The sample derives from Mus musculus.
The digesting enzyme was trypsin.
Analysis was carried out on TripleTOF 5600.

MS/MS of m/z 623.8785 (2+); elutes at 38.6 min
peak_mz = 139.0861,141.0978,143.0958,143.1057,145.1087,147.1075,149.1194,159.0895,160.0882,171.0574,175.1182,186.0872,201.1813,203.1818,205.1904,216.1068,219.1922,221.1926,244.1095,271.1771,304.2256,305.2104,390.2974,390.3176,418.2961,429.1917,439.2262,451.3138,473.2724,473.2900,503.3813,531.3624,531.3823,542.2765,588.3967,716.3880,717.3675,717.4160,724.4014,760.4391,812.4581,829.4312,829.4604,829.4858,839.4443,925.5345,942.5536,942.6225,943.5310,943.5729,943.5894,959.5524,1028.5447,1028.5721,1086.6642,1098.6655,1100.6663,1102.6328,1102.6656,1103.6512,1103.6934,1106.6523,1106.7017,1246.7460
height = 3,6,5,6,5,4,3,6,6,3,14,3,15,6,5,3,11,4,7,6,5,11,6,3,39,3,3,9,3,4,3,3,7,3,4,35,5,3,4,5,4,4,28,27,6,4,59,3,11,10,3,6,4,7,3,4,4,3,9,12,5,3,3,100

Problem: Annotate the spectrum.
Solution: 175.1182: y1+ +R, 473.2900: y4+ +GQI, 716.3880: y6+ +GW, 829.4604: y7+ +I, 418.2961: b1+ +[+304.2054]-L, 531.3823: b2+ +I, 588.3967: b3+ +G, 959.5524: b6+ +WGQ, 271.1771: y2-NH3+, 942.5536: b6-NH3+, 390.2974: a1+, 503.3813: a2+, 1246.7460: parent+, 159.0895: Imm-W, 305.2104: intact tag

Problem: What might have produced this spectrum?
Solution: [+304.2054]-LIGWGQIR (confidence 0.99)

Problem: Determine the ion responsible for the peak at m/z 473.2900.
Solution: Assignment for m/z 473.2900: y4+, i.e. the last 4 residues (GQIR), charge 1+.